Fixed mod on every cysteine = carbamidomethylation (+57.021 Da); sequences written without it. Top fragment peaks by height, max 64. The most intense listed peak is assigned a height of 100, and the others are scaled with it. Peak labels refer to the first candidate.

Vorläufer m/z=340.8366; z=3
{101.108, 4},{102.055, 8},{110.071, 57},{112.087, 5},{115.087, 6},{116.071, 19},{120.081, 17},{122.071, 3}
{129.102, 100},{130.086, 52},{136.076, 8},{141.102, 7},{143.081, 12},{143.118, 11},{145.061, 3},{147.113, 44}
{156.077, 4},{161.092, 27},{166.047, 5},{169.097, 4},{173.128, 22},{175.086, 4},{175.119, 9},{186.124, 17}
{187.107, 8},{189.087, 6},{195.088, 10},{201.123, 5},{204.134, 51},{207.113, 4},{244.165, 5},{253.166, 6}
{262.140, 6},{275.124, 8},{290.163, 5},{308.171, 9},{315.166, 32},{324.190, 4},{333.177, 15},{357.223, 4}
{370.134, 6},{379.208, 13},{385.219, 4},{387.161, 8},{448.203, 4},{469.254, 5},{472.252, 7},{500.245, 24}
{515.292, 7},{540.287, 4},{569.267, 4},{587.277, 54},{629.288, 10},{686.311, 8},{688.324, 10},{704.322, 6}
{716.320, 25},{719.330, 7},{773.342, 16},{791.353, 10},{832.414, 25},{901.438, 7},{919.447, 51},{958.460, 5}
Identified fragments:
ion	m/z
y1	147.11
y2	204.13
y3	333.18
y4	448.20
y6	719.33
y7	832.41
y8	919.45
b2	189.09
b6	688.32
y1-18	129.10
y1-17	130.09
y2-18	186.12
y2-17	187.11
y3-18	315.17
y8-18	901.44
a2	161.09
int(SLR)	357.22
int(LRD)	385.22
int(RDD)	387.16
int(SLRD)	472.25
int(LRDD)	500.25
Imm-K	101.11
Imm-E	102.06
Imm-R-17	112.09
Call: TSLRDDEGK (confidence 99%)
Monoisotopic mass: 1019.4884 Da
Mass error: -0.4 ppm
Matched intensity: 55%
Backbone bonds with an ion: 7 of 8
Measured neutral mass: 1019.488 Da

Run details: Cleaved with trypsin. Spectrometer: Q Exactive. These are deconvoluted peaks, so an ion of higher charge, the precursor included, can appear at its 1+ m/z.